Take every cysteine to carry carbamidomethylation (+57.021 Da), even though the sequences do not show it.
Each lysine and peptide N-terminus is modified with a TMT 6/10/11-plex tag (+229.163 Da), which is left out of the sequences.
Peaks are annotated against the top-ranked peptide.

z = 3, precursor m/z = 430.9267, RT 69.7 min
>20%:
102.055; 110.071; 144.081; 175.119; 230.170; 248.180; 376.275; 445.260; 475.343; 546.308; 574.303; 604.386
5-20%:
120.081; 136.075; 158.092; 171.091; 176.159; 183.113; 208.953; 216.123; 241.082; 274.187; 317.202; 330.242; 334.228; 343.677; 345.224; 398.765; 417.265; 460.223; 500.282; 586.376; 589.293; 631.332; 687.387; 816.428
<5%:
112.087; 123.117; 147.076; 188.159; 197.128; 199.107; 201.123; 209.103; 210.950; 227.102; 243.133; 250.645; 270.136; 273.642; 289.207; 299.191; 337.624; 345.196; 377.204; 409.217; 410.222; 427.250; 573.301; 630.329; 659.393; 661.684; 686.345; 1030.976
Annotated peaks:
376.275 y1 +K
475.343 y2 +V
604.386 y3 +E
317.202 b1 +S
445.260 b2 +Q
574.303 b3 +E
687.387 b4 +L
816.428 b5 +E
586.376 y3-H2O
427.250 b2-H2O
289.207 a1
417.265 a2
546.308 a3
659.393 a4
243.133 int EL
102.055 immonium E
230.170 cleaved tag
Rank 1: SQELEVK (98%)
PTMs: only the fixed ones; Mass error: -1.1 ppm; Explained intensity: 58%; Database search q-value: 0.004; Source protein: Cytoplasmic dynein 1 heavy chain 1 (Dync1h1, Q9JHU4); Protein positions: 3224-3230; Protein's organism: Mus musculus

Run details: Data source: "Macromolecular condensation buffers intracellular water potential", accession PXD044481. Sampled organism(s): Mus musculus. Recorded for this sample: material: primary lung fibroblasts; tmt channels: control, hypoosmotic, hyperosmotic, low temperature, high temperature (duplicates) mixed in one run. The proteins had been digested by trypsin. Spectra were acquired by HCD fragmentation; the instrument was Q Exactive.